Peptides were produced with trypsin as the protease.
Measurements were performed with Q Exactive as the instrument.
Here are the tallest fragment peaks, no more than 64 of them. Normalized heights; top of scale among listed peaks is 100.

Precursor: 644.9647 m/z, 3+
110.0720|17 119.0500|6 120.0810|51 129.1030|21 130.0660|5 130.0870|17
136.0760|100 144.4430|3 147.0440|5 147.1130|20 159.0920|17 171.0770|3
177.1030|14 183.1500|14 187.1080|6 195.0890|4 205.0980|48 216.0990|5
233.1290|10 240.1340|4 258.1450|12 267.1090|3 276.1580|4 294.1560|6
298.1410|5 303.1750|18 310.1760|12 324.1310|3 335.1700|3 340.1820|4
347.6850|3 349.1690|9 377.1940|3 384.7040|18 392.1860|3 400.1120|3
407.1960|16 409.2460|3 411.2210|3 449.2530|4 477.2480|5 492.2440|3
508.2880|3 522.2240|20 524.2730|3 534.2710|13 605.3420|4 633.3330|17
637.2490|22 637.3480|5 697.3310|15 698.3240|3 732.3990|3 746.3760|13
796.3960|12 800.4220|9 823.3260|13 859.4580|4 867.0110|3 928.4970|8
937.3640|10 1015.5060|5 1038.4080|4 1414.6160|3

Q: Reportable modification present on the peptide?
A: Nope.

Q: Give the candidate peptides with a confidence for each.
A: YPIEHGVVTNWDDMEK
Estimated confidence: 0.99
Could also be: nothing close

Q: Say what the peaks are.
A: H immonium = 110.07, y1-H2O = 129.10, y2-NH3 2+ = 130.07, y1-NH3 = 130.09, Y immonium = 136.08, y1 = 147.11, W immonium = 159.09, internal-HG = 195.09, internal-TN = 216.10, a2 = 233.13, y2-H2O = 258.15, internal-EH = 267.11, y2 = 276.16, internal-HGV = 294.16, internal-EHG = 324.13, b6 2+ = 349.17, y3 = 407.20, internal-PIEH = 477.25, y4 = 522.22, internal-PIEHG = 534.27, internal-PIEHGV = 633.33, y5 = 637.25, b6 = 697.33, b7 = 796.40, y6 = 823.33, y7 = 937.36, y8 = 1038.41